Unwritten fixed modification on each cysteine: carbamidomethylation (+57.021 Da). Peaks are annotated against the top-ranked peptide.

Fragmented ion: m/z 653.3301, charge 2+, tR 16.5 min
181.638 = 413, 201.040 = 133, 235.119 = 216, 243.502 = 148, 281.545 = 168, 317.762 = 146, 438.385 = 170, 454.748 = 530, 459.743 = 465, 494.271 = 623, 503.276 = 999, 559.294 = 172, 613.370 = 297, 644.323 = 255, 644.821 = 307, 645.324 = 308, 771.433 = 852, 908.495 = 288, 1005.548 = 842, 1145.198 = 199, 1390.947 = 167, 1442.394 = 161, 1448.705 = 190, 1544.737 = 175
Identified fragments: y5 at 613.370 | y7 +GT at 771.433 | y8 +H at 908.495 | y8^2+ at 454.748 | y9 +P at 1005.548 | y9^2+ at 503.276 | y9-18^2+ at 494.271 | precursor-18^2+ at 644.323 | precursor-17^2+ at 644.821 | internal PH at 235.119 | precursor-17^2+ M+1 at 645.324
Interpretation: NGEPHGTPEIVR
ID confidence: 0.90
Formula: C55H88N18O19
Monoisotopic mass: 1304.6473 Da
Error: -1.3 ppm
Matched intensity: 67%
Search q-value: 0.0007
Protein: ATP-dependent bile acid permease (YBT1, P32386)
Position in protein: 119-130
Organism: Saccharomyces cerevisiae
Neutral mass: 1304.646 Da
Specificity: one end was not made by the enzyme
Order not fixed by the main ion series: N1-E3, G6-T7, P8-R12

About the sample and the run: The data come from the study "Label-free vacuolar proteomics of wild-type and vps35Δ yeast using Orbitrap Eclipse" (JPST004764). Source species: Saccharomyces cerevisiae. The study asks which proteins, especially retromer cargoes, accumulate in the vacuole when the retromer subunit Vps35 is missing. Vacuoles were isolated from wild-type and vps35 deletion budding yeast grown to stationary phase and compared by label-free proteomics. Sample details: strain: BY4741; material: isolated vacuoles; genotype: wild type; time: stationary phase. Digestion: trypsin. The instrument was Orbitrap Eclipse, and the fragmentation method was HCD.